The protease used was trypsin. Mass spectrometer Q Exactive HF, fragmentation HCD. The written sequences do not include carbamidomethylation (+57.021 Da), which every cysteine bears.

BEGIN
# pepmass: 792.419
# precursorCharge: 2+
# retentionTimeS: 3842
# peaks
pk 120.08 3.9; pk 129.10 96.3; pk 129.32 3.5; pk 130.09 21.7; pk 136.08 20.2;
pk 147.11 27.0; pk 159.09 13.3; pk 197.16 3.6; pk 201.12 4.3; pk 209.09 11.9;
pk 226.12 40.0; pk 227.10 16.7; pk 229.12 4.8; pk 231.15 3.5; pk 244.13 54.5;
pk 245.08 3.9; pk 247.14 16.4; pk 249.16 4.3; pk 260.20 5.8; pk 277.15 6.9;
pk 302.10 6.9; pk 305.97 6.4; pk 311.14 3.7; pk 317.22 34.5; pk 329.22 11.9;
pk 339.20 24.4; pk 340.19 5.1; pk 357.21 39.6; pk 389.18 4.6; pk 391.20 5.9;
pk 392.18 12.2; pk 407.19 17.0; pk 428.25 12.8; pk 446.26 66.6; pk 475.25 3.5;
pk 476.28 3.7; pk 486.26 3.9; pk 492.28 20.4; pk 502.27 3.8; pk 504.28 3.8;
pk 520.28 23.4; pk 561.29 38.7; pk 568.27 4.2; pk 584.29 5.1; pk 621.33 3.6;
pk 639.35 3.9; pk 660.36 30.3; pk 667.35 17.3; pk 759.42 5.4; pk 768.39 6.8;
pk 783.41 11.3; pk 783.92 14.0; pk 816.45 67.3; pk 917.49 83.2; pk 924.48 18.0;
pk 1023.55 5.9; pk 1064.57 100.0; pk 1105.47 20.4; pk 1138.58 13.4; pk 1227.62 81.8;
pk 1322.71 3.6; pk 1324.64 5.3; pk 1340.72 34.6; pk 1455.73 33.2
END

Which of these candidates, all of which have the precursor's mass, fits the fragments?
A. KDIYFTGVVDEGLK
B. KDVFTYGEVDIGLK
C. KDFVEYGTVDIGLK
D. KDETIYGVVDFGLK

Answer: A

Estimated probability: 0.99
Annotated peaks: 120.08 = immonium F, 129.10 = y1-H2O, 130.09 = y1-NH3, 136.08 = immonium Y, 147.11 = y1, 201.12 = int DI-CO, 226.12 = b2-H2O, 227.10 = b2-NH3, 229.12 = int DI, 244.13 = b2, 245.08 = int DE, 260.20 = y2, 277.15 = int IY, 302.10 = int DEG, 311.14 = int YF, 317.22 = y3, 329.22 = a3, 339.20 = b3-H2O, 340.19 = b3-NH3, 357.21 = b3, 392.18 = int DIY, 428.25 = y4-H2O, 446.26 = y4, 492.28 = a4, 502.27 = b4-H2O, 520.28 = b4, 561.29 = y5, 639.35 = a5, 660.36 = y6, 667.35 = b5, 759.42 = y7, 768.39 = b6, 783.41 = precursor-H2O 2+, 783.92 = precursor-NH3 2+, 816.45 = y8, 917.49 = y9, 924.48 = b8, 1023.55 = b9, 1064.57 = y10, 1138.58 = b10, 1227.62 = y11, 1322.71 = y12-H2O, 1324.64 = b12, 1340.72 = y12, 1455.73 = y13